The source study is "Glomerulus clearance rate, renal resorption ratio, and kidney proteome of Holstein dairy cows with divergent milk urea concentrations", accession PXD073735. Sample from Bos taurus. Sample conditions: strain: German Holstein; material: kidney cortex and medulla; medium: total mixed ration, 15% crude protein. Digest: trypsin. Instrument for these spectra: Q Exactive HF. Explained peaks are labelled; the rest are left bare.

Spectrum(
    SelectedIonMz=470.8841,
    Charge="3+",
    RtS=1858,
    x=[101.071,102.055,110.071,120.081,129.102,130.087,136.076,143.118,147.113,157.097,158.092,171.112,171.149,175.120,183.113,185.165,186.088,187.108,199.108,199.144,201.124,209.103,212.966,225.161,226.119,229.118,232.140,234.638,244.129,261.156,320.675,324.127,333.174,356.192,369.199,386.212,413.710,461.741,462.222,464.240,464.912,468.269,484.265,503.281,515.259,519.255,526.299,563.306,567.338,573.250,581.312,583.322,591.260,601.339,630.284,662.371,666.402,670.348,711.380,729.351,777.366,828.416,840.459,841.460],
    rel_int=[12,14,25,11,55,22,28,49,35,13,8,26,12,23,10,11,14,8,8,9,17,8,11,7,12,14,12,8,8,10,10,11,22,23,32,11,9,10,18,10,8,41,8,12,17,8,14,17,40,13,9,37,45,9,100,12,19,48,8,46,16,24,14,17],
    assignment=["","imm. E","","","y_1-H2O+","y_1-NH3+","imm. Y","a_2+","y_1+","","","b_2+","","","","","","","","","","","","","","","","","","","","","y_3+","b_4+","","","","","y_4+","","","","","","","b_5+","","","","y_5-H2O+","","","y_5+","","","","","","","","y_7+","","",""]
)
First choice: AVANYDSVEEGEK
Confidence: 99%
PTMs: none
Elemental formula: C59H91N15O25
Calculated monoisotopic mass: 1409.6311 Da
Intensity explained: 30%
Further peaks fit a co-eluting peptide: VGLSGPPGAGK [z=2] - b_2+ 157.097, y_6+ 526.299, y_7+ 583.322, y_8+ 670.348, y_10+ 840.459